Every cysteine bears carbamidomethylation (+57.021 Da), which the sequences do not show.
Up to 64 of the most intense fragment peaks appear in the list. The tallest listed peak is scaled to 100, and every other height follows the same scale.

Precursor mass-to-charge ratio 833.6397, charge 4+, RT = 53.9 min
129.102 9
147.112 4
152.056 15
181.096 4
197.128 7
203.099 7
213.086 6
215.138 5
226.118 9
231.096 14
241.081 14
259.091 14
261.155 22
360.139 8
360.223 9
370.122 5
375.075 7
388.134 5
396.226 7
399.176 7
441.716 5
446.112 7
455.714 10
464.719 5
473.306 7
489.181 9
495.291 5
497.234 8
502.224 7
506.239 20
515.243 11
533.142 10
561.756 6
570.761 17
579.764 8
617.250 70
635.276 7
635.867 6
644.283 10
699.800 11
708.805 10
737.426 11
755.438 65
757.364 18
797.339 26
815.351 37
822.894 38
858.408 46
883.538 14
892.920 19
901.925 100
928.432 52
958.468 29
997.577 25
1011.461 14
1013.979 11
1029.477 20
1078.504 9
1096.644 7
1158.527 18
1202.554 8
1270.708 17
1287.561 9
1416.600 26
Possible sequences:
1) SREEDPTLTEEEISAMY[Phospho]SSVNKPGQLVNK, probability 0.99
PTMs: phosphorylation on Y17; Backbone bonds with an ion: 21 of 28; Protein match: Phosphoprotein associated with glycosphingolipid-enriched microdomains 1 (PAG1, Q9NWQ8); Location: 301-329; Organism: Homo sapiens; Precursor neutral mass: 3330.530 Da
Fragment annotation:
m/z 147.112: y1
m/z 261.155: y2
m/z 360.223: y3
m/z 473.306: y4
m/z 755.438: y7
m/z 883.538: y8
m/z 997.577: y9
m/z 1096.644: y10
m/z 1270.708: y12
m/z 757.364: y13^2
m/z 822.894: y14^2
m/z 858.408: y15^2
m/z 901.925: y16^2
m/z 958.468: y17^2
m/z 1202.554: y21^2
m/z 502.224: b4
m/z 617.250: b5
m/z 815.351: b7
m/z 928.432: b8
m/z 464.719: b8^2
m/z 1029.477: b9
m/z 515.243: b9^2
m/z 1158.527: b10
m/z 579.764: b10^2
m/z 1287.561: b11
m/z 644.283: b11^2
m/z 1416.600: b12
m/z 708.805: b12^2
m/z 129.102: y1-H2O
m/z 892.920: y16-H2O^2
m/z 1013.979: y18-H2O^2
m/z 1078.504: y19-H2O^2
m/z 797.339: b7-H2O
m/z 399.176: b7-H2O^2
m/z 455.714: b8-H2O^2
m/z 1011.461: b9-H2O
m/z 506.239: b9-H2O^2
m/z 570.761: b10-H2O^2
m/z 635.276: b11-H2O^2
m/z 699.800: b12-H2O^2
m/z 197.128: int(TL-H2O)
m/z 213.086: int(DP)
m/z 215.138: int(TL)
m/z 231.096: int(TE)
m/z 241.081: int(EE-H2O)
m/z 259.091: int(EE)
m/z 360.139: int(TEE)
m/z 370.122: int(EEE-H2O)
m/z 375.075: int(MY[Phospho])
m/z 388.134: int(EEE)
m/z 396.226: int(PGQL)
m/z 446.112: int(AMY[Phospho])
m/z 489.181: int(TEEE)
m/z 495.291: int(PGQLV)
m/z 533.142: int(SAMY[Phospho])

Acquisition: The sample was obtained from Homo sapiens. Urea lysis, trypsin digestion, Oasis HLB desalting, TiO2 phosphopeptide enrichment; LC-MS/MS on Dionex UltiMate 3000 with Q Exactive Plus, 60 min gradient, data-dependent HCD acquisition. Recorded for this sample: material: cancer cell line. The proteins underwent trypsin digestion. The data come from Q Exactive Plus.